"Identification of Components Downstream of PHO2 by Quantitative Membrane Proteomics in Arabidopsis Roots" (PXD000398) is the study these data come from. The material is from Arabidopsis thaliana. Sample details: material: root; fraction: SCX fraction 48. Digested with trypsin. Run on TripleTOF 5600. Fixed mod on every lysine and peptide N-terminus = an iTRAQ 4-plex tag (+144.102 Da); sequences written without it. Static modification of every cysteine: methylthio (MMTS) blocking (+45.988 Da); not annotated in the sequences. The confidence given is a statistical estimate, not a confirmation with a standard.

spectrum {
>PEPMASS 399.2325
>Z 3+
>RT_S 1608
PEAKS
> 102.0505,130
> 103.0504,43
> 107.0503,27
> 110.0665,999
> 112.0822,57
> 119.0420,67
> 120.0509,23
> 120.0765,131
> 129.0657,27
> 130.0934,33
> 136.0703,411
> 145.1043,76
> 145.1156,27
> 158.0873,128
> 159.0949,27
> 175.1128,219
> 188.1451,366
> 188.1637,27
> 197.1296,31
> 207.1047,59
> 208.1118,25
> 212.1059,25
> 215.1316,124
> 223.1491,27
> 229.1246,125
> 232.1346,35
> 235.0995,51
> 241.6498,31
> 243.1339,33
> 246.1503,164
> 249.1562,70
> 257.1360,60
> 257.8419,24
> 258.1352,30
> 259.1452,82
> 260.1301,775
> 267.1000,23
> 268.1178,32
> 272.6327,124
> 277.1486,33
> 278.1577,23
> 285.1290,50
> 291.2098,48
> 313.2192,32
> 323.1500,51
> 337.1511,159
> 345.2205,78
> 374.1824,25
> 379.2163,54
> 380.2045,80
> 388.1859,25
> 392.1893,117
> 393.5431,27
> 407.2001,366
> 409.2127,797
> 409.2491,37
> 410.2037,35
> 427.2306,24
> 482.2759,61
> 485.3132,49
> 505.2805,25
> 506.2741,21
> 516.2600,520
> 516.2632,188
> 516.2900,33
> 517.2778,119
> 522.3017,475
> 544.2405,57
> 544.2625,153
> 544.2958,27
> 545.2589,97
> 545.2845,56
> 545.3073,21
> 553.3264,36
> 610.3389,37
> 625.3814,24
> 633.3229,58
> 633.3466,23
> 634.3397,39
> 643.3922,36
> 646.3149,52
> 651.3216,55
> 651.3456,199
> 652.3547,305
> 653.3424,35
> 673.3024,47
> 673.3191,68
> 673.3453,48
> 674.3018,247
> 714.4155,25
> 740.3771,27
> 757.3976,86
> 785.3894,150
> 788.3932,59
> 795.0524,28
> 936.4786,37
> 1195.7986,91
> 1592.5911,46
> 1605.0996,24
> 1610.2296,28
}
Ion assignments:
m/z 232.1346: y2
m/z 345.2205: y3
m/z 482.2759: y4
m/z 241.6498: y4++
m/z 553.3264: y5
m/z 610.3389: y6
m/z 485.3132: b3
m/z 643.3922: b5
m/z 714.4155: b6
m/z 625.3814: b5-H2O
Candidate: LLNTGAHLGR - 0.90
Elemental formula: C49[13C]3H90N17[15N]O14; Monoisotopic mass: 1194.6955 Da; Error: -16.5 ppm; Backbone bonds with an ion: 6 of 9; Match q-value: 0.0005; Source protein: Small ribosomal subunit protein uS2m (RPS2, Q9GCB9); Residues: 11-20; Taxon: Arabidopsis thaliana